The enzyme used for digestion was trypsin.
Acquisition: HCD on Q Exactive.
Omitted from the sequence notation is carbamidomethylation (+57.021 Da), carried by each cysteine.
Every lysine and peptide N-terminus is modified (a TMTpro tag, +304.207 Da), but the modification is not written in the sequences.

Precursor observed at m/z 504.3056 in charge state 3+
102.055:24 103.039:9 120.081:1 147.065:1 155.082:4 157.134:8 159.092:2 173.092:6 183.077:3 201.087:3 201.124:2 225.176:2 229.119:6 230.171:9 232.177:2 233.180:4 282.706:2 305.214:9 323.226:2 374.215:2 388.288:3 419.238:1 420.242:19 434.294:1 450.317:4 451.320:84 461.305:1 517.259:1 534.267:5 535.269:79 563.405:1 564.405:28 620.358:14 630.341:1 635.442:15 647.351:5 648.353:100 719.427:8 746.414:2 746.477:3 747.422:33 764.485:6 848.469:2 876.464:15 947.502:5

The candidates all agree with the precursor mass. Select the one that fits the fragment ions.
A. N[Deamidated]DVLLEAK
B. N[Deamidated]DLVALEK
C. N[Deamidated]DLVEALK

C
The matched b and y ions number 5 for A, 6 for B and 11 for C.

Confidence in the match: near certain, 99%
Peak labels: 102.055 = E immonium, 173.092 = EA-CO internal, 183.077 = EA-H2O internal, 201.087 = EA internal, 201.124 = DL-CO internal, 229.119 = DL internal, 282.706 = y2²⁺, 305.214 = cleaved tag, 420.242 = b1, 434.294 = y1-NH3, 451.320 = y1, 517.259 = b2-H2O, 535.269 = b2, 564.405 = y2, 620.358 = a3, 630.341 = b3-H2O, 635.442 = y3, 648.353 = b3, 719.427 = a4, 746.477 = y4-H2O, 747.422 = b4, 764.485 = y4, 848.469 = a5, 876.464 = b5, 947.502 = b6